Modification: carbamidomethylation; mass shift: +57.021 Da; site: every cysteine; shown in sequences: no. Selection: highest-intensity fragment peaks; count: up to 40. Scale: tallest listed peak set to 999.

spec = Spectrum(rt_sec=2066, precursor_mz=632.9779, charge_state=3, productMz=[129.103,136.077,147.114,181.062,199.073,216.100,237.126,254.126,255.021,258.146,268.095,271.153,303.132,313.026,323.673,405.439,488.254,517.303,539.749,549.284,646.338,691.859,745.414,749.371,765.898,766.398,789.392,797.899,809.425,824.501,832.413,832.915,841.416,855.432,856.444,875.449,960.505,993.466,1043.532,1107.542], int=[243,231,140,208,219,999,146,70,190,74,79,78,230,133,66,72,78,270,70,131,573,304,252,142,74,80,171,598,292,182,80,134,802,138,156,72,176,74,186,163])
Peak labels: 147.114 (y1 +K) | 517.303 (y4 +LQE) | 745.414 (y6 +ID) | 960.505 (y8 +SQ) | 1107.542 (y9 +M[+15.9949]) | 691.859 (y11 2+ +FK) | 749.371 (y12 2+ +D) | 797.899 (y13 2+ +P) | 841.416 (y14 2+ +S) | 216.100 (b2 +SQ) | 303.132 (b3 +S) | 129.103 (y1-H2O) | 258.146 (y2-H2O) | 856.444 (y7-NH3) | 765.898 (y13-CH4SO 2+) | 789.392 (y13-NH3 2+) | 832.413 (y14-H2O 2+) | 199.073 (b2-NH3) | 488.254 (internal-PDFK) | 766.398 (y13-CH4SO 2+ isotope) | 832.915 (y14-H2O 2+ isotope)
Top candidate: SQSPDFKM[+15.9949]SQIDLQEK
Match confidence: 0.99
PTMs: oxidation on M8
Monoisotopic mass: 1895.8935 Da
Explained intensity: 64%
Species: Homo sapiens
Precursor neutral mass: 1895.912 Da
Order taken from the database: S1-Q2, F6-K7, S9-Q10, I11-D12, L13-E15

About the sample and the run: Taxonomy: Homo sapiens. Fragmentation technique: HCD.